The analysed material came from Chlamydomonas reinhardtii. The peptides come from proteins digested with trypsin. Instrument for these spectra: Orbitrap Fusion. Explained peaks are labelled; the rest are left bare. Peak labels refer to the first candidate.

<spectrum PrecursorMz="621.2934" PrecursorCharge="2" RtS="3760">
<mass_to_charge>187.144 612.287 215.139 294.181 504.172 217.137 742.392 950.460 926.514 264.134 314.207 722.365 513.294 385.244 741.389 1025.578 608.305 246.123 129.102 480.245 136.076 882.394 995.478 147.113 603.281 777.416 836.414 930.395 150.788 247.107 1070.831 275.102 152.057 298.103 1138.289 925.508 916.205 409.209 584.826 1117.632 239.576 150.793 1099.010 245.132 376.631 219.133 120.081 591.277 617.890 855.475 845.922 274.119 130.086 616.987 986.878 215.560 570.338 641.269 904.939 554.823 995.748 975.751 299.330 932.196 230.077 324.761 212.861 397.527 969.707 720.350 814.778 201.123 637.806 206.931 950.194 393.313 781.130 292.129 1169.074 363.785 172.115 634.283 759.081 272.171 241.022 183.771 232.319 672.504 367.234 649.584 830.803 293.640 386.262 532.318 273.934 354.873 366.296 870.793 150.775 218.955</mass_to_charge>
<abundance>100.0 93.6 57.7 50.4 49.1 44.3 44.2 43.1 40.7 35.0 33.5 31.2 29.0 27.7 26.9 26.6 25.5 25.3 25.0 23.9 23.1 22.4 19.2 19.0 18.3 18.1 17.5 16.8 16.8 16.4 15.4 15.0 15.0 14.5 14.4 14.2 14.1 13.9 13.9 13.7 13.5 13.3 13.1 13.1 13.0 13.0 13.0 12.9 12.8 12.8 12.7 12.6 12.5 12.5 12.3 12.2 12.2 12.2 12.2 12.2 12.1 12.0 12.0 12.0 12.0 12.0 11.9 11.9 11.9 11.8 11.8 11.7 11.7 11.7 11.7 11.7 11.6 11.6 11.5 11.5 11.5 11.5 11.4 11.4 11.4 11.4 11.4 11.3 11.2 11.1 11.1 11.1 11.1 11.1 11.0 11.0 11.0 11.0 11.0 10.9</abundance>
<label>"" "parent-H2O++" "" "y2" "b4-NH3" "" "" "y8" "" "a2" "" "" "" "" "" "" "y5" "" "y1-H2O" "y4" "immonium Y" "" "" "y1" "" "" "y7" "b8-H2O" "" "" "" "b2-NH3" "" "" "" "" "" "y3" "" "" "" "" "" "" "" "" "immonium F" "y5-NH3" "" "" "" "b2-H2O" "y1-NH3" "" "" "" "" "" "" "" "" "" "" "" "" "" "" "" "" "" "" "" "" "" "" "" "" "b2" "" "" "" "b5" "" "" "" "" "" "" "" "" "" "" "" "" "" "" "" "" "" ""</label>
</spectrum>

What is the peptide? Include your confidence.
  QYNDLQADFK, 99%